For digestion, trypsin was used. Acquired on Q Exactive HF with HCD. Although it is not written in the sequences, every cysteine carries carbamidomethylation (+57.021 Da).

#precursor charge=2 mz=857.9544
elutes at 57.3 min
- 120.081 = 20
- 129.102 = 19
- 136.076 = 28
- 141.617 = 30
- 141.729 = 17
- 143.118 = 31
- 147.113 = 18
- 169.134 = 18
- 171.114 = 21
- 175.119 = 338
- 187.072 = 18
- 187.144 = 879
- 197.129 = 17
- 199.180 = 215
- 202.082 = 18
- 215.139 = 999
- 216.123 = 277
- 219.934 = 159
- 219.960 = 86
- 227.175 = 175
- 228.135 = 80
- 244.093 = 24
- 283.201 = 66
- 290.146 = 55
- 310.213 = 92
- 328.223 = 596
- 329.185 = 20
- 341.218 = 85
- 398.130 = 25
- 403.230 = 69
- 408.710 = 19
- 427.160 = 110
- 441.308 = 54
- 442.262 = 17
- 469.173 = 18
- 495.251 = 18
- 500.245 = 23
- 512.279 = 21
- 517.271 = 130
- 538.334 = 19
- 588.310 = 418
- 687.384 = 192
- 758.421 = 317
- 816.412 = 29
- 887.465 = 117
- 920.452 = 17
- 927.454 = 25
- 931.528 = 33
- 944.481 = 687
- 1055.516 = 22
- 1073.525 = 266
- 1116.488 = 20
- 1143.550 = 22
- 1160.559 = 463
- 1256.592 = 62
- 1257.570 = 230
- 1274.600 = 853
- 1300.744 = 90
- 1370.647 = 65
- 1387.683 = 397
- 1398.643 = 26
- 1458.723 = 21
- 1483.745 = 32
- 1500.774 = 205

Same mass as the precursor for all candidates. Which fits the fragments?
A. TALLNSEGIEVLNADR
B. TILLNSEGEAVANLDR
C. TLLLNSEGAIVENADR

The peptide is TILLNSEGEAVANLDR (B). The b and y ions that match come to 5 for A, 17 for B and 13 for C.

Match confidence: 99%
Annotated peaks: y1+ at 175.119, y2+ at 290.146, y3+ at 403.230, y4+ at 517.271, y5+ at 588.310, y6+ at 687.384, y7+ at 758.421, y8+ at 887.465, y9+ at 944.481, y10+ at 1073.525, y11+ at 1160.559, y12+ at 1274.600, y13+ at 1387.683, y14+ at 1500.774, b2+ at 215.139, b3+ at 328.223, b4+ at 441.308, y4-NH3+ at 500.245, y9-NH3+ at 927.454, y10-H2O+ at 1055.516, y12-H2O+ at 1256.592, y12-NH3+ at 1257.570, y13-NH3+ at 1370.647, y14-NH3+ at 1483.745, b2-H2O+ at 197.129, b3-H2O+ at 310.213, a2+ at 187.144, int. AV-CO at 143.118, int. AV at 171.114, int. EG at 187.072, int. IL-CO at 199.180, int. NS at 202.082, int. IL at 227.175, int. LN at 228.135, int. LLN at 341.218